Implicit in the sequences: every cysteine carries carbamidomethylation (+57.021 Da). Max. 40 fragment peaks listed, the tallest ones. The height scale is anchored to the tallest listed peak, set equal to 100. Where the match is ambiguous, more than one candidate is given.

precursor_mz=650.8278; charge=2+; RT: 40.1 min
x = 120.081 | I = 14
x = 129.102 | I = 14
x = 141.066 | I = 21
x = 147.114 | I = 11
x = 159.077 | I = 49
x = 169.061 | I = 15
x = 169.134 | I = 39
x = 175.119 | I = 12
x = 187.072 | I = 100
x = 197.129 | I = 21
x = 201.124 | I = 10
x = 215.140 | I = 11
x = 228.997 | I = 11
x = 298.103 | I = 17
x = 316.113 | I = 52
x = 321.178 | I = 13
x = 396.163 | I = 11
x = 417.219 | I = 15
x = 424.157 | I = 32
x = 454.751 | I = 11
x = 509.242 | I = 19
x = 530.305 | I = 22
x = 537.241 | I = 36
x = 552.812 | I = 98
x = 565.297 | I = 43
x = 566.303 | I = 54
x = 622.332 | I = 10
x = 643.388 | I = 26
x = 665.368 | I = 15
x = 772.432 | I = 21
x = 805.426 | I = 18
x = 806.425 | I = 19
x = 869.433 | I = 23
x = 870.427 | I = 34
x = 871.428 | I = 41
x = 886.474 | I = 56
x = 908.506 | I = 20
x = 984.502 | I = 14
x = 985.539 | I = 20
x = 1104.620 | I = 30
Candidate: EGEVNELLQNR (firm)
Mods: none
Formula: C53H89N17O21
Mass error: -0.6 ppm
Observed mass: 1299.641 Da
Residues the ladder does not order: E1-G2, Q9-N10
Peaks accounted for:
  187.072 b2
  886.474 y7
  316.113 b3
  159.077 a2
  643.388 y5
  530.305 y4
  772.432 y6
  985.539 y8
  298.103 b3-18
  417.219 y3
  169.061 b2-18
  175.119 y1

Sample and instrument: Conditions of this sample: organism: Metallosphaera javensis; material: whole cells; treatment: none (host monoculture). The enzyme used for digestion was trypsin. Fragmentation: HCD; instrument: Orbitrap Exploris 480.